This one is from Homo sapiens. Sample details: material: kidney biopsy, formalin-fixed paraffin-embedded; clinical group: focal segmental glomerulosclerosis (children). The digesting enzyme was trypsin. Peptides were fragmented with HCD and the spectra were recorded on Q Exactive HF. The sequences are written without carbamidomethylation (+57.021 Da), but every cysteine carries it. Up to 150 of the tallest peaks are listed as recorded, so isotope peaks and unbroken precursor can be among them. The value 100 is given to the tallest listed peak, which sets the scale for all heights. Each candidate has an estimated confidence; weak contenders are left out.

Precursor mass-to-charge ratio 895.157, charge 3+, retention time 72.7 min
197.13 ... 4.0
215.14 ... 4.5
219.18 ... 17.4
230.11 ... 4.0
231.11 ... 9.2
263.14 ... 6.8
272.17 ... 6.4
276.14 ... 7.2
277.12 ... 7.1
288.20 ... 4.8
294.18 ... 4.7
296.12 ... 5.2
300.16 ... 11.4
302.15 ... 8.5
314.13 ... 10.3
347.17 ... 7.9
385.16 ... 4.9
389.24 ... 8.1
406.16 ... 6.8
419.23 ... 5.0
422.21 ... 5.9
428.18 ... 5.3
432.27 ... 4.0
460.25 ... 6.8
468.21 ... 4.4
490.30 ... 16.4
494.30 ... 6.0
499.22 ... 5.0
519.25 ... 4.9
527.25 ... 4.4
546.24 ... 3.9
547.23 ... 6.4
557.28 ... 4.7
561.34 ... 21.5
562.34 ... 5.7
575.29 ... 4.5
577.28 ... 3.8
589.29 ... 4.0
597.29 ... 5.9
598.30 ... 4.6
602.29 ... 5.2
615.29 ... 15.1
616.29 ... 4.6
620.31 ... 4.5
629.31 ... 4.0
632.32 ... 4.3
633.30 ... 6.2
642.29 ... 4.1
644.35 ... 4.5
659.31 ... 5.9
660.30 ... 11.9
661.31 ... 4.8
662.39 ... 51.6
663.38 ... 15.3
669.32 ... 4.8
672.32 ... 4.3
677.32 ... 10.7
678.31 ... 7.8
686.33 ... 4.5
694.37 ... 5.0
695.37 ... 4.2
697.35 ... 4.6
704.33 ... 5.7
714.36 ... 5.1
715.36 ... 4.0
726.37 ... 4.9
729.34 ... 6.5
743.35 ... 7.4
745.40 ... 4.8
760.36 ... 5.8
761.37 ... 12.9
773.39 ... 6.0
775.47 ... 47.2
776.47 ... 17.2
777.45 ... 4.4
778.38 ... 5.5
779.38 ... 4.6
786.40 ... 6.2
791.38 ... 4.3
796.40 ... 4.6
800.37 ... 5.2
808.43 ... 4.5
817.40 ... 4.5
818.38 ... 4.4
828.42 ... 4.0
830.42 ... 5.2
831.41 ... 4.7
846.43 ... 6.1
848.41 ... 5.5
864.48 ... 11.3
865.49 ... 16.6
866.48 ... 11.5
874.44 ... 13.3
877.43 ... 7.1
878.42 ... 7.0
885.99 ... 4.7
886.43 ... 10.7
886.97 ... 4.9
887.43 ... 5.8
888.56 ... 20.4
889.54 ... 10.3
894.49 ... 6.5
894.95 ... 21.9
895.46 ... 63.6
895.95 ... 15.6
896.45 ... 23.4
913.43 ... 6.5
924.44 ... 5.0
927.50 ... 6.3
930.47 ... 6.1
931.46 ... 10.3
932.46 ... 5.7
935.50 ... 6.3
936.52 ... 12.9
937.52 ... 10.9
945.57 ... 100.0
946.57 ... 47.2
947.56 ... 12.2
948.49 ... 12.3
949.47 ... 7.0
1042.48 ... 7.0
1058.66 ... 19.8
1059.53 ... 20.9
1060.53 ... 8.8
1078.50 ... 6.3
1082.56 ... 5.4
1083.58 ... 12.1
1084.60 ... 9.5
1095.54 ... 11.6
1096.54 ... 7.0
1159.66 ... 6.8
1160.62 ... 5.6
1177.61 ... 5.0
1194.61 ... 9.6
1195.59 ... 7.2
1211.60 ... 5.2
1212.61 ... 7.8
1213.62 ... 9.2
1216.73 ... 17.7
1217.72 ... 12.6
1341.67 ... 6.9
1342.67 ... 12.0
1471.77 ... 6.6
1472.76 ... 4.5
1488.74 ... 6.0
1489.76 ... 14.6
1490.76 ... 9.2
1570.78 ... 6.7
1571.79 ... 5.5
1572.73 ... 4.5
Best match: SAAGYNLTGLFVGSEGTLGLITATTLR, probability 99%
Modified residues: none; Calculated monoisotopic mass: 2682.4228 Da; Bond coverage: 16 of 26; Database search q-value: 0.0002; Source protein: Probable D-lactate dehydrogenase, mitochondrial (LDHD, Q86WU2); Location: 235-261; Species: Homo sapiens; Measured neutral mass: 2682.449 Da
Assignments:
* 945.57 = y9
* 662.39 = y6
* 946.57 = y9 isotope
* 775.47 = y7
* 561.34 = y5
* 888.56 = y8
* 1058.66 = y10
* 1216.73 = y12
* 776.47 = y7 isotope
* 490.30 = y4
* 948.49 = b10
* 660.30 = b7-NH3
* 1095.54 = b11
* 677.32 = b7
* 931.46 = b10-NH3
* 1194.61 = b12
* 389.24 = y3
* 1096.54 = b11 isotope
* 272.17 = y5-H2O^2
* 1078.50 = b11-NH3
* 930.47 = b10-H2O
* 659.31 = b7-H2O
* 760.36 = b8-H2O
* 932.46 = b10-NH3 isotope
* 778.38 = b8
* 419.23 = internal TGLF
* 1177.61 = b12-NH3
* 661.31 = b7-NH3 isotope
* 288.20 = y2
* 779.38 = b8 isotope
* 215.14 = internal LT
* 817.40 = b9-H2O
* 818.38 = b9-NH3
* 230.11 = b3
* 197.13 = internal LT-H2O
* 546.24 = b6-H2O